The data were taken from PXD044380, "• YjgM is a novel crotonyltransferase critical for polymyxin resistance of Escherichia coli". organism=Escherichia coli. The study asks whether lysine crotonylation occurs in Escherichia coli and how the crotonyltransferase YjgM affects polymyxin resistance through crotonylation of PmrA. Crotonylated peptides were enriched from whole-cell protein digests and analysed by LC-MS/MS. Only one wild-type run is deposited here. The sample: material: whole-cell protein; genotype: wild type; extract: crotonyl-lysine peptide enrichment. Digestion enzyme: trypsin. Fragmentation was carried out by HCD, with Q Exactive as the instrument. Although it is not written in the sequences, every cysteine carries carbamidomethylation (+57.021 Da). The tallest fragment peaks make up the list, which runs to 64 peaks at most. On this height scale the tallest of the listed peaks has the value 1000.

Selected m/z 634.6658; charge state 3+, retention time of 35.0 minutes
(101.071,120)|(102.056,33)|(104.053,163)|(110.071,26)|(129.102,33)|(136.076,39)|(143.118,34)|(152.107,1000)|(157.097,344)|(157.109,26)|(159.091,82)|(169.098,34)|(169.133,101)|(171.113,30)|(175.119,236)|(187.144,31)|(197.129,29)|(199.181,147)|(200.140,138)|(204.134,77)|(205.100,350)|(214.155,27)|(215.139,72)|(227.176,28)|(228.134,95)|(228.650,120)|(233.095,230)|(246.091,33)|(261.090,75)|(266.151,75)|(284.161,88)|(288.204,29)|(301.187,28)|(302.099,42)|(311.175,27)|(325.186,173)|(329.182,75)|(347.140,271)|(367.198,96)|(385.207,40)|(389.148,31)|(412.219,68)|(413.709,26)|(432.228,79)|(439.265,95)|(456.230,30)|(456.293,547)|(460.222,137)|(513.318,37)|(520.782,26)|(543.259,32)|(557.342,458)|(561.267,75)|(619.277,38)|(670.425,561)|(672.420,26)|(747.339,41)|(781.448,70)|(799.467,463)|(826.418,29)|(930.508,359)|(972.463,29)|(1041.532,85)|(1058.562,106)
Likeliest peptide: TMNITSK(cr)QMEITPAIR
Confidence: 0.99
Lower-ranked matches: none in contention
Modified residues: crotonylation on K7
Molecular formula: C81H140N22O26S2
Calculated mass: 1900.9751 Da
Source protein: Ribosome-associated factor Y (yfiA, P0AD51)
Observed mass: 1900.976 Da
Residues the ladder does not order: T1-M2, S6-K7, P13-A14
Fragment assignments: 101.071 (imm(Q)), 102.056 (imm(E)), 104.053 (imm(M)), 157.109 (y1-H2O), 169.098 (internal PA), 175.119 (y1), 187.144 (internal IT-CO), 197.129 (internal IT-H2O), 200.140 (internal NI-CO), 205.100 (a2), 215.139 (internal IT), 228.134 (internal NI), 228.650 (y4++), 233.095 (b2), 246.091 (internal MN), 261.090 (internal ME), 266.151 (internal SK(cr)-H2O), 284.161 (internal SK(cr)), 288.204 (y2), 325.186 (internal K(cr)Q), 329.182 (internal NIT), 347.140 (b3), 367.198 (internal TSK(cr)-H2O), 385.207 (internal TSK(cr)), 389.148 (internal QME), 412.219 (internal SK(cr)Q), 413.709 (b7-H2O++), 432.228 (a4), 439.265 (y4-NH3), 456.230 (internal K(cr)QM), 456.293 (y4), 460.222 (b4), 520.782 (y9-H2O++), 543.259 (b5-H2O), 557.342 (y5), 561.267 (b5), 670.425 (y6), 799.467 (y7), 826.418 (b7-H2O), 930.508 (y8), 1041.532 (y9-NH3), 1058.562 (y9)